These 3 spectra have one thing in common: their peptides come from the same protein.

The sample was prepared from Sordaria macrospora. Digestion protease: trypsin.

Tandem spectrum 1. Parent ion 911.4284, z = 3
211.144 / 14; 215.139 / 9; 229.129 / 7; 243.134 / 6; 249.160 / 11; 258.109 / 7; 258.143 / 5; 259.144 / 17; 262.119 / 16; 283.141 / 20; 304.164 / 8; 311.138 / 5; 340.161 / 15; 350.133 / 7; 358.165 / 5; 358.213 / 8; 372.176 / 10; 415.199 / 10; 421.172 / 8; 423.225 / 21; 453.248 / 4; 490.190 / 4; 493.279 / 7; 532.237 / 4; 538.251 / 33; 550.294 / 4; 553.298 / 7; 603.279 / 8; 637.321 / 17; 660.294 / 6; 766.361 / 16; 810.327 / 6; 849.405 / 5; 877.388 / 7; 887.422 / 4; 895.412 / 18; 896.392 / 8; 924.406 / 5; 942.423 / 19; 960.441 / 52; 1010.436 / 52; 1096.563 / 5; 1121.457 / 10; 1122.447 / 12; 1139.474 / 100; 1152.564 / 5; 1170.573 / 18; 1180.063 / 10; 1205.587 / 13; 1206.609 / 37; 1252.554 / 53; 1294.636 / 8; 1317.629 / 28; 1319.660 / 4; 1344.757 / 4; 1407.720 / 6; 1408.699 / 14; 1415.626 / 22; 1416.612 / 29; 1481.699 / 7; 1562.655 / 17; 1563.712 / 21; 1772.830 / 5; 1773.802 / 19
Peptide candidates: {"YGEASIGPGQPLFYIEDEEVDFEK": "near certain, 99%"}
Annotation: 423.225 y(3), 538.251 y(4), 637.321 y(5), 766.361 y(6), 895.412 y(7), 1010.436 y(8), 1139.474 y(9), 1252.554 y(10), 1415.626 y(11), 1772.830 y(14), 350.133 b(3), 421.172 b(4), 960.441 b(10), 1170.573 b(12), 1317.629 b(13), 258.143 y(2)-H2O, 877.388 y(7)-H2O, 1121.457 y(9)-H2O, 1122.447 y(9)-NH3, 490.190 b(5)-H2O, 603.279 b(6)-H2O, 660.294 b(7)-H2O, 942.423 b(10)-H2O, 1152.564 b(12)-H2O, 211.144 int(PL), 215.139 int(IE-CO), 243.134 int(IE), 258.109 int(GEA), 283.141 int(PGQ), 311.138 int(FY), 340.161 int(GPGQ), 358.213 int(PLF), 493.279 int(PGQPL)

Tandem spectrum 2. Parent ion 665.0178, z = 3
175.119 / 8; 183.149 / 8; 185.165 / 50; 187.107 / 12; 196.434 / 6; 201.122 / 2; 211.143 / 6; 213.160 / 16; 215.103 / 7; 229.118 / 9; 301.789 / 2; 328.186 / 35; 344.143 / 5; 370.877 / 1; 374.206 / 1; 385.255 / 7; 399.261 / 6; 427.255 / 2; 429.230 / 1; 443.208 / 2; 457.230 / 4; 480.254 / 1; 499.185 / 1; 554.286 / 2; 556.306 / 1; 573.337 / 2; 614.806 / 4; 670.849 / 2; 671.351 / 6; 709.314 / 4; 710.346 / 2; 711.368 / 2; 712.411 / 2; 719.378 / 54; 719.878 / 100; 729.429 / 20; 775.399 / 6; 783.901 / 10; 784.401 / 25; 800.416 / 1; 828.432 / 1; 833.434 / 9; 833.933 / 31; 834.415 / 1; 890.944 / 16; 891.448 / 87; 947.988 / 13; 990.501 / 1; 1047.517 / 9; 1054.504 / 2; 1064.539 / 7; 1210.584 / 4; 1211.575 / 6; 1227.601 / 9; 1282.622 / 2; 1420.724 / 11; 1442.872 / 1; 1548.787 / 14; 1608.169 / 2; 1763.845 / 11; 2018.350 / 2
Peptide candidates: {"VLDVEPLYGYDSTRPLR": "near certain, 99%"}
Annotation: 175.119 y(1), 385.255 y(3), 729.429 y(6), 1064.539 y(9), 1227.601 y(10), 670.849 y(11)++, 719.378 y(12)++, 783.901 y(13)++, 833.434 y(14)++, 890.944 y(15)++, 213.160 b(2), 328.186 b(3), 427.255 b(4), 712.411 y(6)-NH3, 990.501 y(8)-NH3, 1047.517 y(9)-NH3, 1210.584 y(10)-NH3, 1420.724 y(12)-NH3, 1548.787 y(13)-H2O, 1763.845 y(15)-NH3, 185.165 a(2), 399.261 a(4), 183.149 int(PL-CO), 187.107 int(DV-CO), 201.122 int(LD-CO), 211.143 int(PL), 215.103 int(DV), 229.118 int(LD), 344.143 int(DVE), 374.206 int(PLY), 457.230 int(LDVE), 499.185 int(YGYD), 709.314 int(PLYGYD)

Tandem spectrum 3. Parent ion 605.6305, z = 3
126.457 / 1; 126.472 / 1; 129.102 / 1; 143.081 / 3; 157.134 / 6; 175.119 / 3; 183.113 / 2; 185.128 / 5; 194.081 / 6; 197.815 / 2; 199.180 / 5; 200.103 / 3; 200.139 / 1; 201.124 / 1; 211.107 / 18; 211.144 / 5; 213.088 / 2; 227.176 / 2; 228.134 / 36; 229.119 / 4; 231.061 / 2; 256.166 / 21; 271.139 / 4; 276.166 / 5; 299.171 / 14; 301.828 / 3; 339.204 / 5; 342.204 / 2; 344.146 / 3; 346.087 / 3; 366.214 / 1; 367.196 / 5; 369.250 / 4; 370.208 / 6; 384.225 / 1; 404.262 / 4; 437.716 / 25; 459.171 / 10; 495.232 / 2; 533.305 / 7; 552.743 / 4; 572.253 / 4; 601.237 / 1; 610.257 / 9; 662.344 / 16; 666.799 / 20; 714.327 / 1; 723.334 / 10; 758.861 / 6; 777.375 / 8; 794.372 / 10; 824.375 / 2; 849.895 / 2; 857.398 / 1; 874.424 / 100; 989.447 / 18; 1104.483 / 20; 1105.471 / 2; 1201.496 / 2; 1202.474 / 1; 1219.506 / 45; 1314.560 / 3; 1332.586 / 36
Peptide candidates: {"VQAAILDDDPDEEKTR": "near certain, 99%"}
Annotation: 175.119 y(1), 276.166 y(2), 404.262 y(3), 533.305 y(4), 662.344 y(5), 777.375 y(6), 874.424 y(7), 437.716 y(7)++, 989.447 y(8), 495.232 y(8)++, 1104.483 y(9), 552.743 y(9)++, 1219.506 y(10), 610.257 y(10)++, 1332.586 y(11), 666.799 y(11)++, 723.334 y(12)++, 758.861 y(13)++, 794.372 y(14)++, 228.134 b(2), 299.171 b(3), 370.208 b(4), 857.398 y(7)-NH3, 1201.496 y(10)-H2O, 1202.474 y(10)-NH3, 714.327 y(12)-H2O++, 849.895 y(15)-NH3++, 211.107 b(2)-NH3, 200.139 a(2), 143.081 int(AA), 157.134 int(AI-CO), 185.128 int(AI), 199.180 int(IL-CO), 200.103 int(QA), 201.124 int(LD-CO), 213.088 int(DP), 227.176 int(IL), 229.119 int(LD), 231.061 int(DD), 256.166 int(AAI), 271.139 int(QAA), 342.204 int(ILD), 344.146 int(LDD), 346.087 int(DDD), 369.250 int(AAIL), 384.225 int(QAAI), 459.171 int(LDDD)

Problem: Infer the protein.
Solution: TBP-associated factor 6 (SMACR_05148, A0A8S8ZQZ1).

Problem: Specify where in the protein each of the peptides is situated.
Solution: VLDVEPLYGYDSTRPLR (72-88), YGEASIGPGQPLFYIEDEEVDFEK (89-112), VQAAILDDDPDEEKTR (196-211).

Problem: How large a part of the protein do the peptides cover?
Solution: Covered residues: 57/516 (11%).